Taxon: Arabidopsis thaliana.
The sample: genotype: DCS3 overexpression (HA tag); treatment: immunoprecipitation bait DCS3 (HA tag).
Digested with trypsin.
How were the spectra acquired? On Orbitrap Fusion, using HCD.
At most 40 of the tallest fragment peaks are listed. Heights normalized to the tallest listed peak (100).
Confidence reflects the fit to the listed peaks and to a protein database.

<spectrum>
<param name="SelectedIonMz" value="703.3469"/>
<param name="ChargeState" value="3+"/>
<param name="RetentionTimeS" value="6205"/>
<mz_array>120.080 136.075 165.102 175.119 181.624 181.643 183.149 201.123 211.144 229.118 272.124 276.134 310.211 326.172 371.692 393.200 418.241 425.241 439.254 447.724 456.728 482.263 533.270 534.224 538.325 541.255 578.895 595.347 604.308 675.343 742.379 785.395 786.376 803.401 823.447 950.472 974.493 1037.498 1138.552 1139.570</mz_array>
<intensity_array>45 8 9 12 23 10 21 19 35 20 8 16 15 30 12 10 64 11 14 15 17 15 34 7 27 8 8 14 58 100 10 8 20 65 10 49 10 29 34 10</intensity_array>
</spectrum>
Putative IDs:
* IDPLVGDLM(+15.99)TSFQAADSGVR (prob. 99%)
PTMs: oxidation on M9 | Chemical formula: C90H146N24O32S | Monoisotopic mass: 2107.0256 Da | Precursor mass error: -3.2 ppm | Bonds covered: 15 of 19 | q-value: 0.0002 | Observed mass: 2107.019 Da | Residues whose order the peaks leave open: I1-D2, D7-L8, S17-V19
Peak assignments: 120.080: F immonium; 175.119: y1; 183.149: internal PL-CO; 201.123: a2; 211.144: internal PL; 229.118: b2; 272.124: internal VGD; 276.134: internal FQ; 310.211: internal PLV; 326.172: b3; 393.200: y8-H2O^2+; 418.241: y4; 425.241: internal DPLV; 439.254: b4; 482.263: internal PLVGD; 533.270: y5; 538.325: b5; 595.347: b6; 604.308: y6; 675.343: y7; 785.395: y8-H2O; 786.376: y8-NH3; 803.401: y8; 823.447: b8; 950.472: y9; 1037.498: y10; 1138.552: y11